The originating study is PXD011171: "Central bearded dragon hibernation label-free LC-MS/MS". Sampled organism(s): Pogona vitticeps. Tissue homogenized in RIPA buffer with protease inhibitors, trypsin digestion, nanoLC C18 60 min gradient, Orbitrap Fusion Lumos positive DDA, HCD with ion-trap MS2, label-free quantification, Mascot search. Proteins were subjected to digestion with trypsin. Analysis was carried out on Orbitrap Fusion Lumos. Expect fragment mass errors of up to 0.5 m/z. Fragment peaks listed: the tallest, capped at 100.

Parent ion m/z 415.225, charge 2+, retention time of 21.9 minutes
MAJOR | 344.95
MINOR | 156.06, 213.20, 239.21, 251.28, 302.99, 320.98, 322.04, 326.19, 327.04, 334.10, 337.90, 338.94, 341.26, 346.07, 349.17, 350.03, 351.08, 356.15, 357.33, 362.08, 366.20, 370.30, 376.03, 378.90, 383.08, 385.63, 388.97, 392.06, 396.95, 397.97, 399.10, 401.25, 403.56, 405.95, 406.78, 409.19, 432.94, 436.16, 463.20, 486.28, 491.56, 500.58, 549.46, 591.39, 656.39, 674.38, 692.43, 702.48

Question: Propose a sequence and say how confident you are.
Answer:
1) HTKHLGH | 0.99

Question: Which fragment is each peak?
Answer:
156.06	y1+
213.20	y2+
405.95	parent-H2O++
463.20	y4+
591.39	y5+
692.43	y6+

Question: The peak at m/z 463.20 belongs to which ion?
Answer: The peak at m/z 463.20 is the ion y4+, which here means the last 4 residues (HLGH), charge 1+.

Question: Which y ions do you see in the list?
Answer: y1, y2, y4, y5 and y6.